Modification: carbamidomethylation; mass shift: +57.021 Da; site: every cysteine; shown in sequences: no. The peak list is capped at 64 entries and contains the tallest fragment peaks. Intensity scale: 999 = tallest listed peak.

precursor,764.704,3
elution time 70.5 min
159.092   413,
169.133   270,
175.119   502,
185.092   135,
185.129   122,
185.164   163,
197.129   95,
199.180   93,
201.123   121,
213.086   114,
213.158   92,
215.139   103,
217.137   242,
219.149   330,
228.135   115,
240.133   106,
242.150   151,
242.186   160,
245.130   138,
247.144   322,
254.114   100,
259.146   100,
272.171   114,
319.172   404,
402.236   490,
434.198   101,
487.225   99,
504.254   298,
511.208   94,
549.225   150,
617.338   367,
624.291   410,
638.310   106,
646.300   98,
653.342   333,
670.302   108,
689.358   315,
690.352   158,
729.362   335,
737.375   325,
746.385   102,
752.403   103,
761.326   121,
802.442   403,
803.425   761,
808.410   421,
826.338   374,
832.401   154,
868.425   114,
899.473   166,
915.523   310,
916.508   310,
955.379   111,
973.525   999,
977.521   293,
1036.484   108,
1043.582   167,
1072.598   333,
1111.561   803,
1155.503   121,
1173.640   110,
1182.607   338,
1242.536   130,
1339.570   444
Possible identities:
  IASESSGEPTCTVGLWINAGSR	99%
PTMs: only the fixed ones | Explained intensity: 32% | Backbone bonds with an ion: 11 of 21 | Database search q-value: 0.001 | Protein: Mitochondrial-processing peptidase subunit beta (DPMN_120797, A0A9D4JT09) | Residues: 60-81 | Observed mass: 2291.090 Da | Stretches of unproven order: I1-A2, S3-E8, P9-C11, N18-A19, G20-S21
Peaks accounted for:
mz,ion
159.092,immonium W
175.119,y_1
185.129,b_2
319.172,y_3
487.225,y_5-NH3
504.254,y_5
617.338,y_6
761.326,b_8
803.425,y_7
899.473,y_8-NH3
916.508,y_8
973.525,y_9
1072.598,y_10
1173.640,y_11
Likely co-fragmented peptide: NHCVLIAFPSSLENYDDSGR, 3+, precursor 765.35. Ions: y_4 434.198, b_4 511.208, y_5 549.225, b_5 624.291, b_6 737.375, b_7 808.410, y_7 826.338, y_8 955.379, y_12 1339.570

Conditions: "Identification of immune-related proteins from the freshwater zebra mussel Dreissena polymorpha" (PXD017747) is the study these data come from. The specimen is from Dreissena polymorpha. Hemolymph centrifuged into hemocytes (Tri-reagent extraction) and plasma (acetone precipitation); short SDS-PAGE migration, single band, trypsin digestion; nanoLC C18 90 min gradient, Q Exactive HF data-dependent Top20, spectral counting. Proteins were digested with trypsin. The mass spectrometer was Q Exactive HF.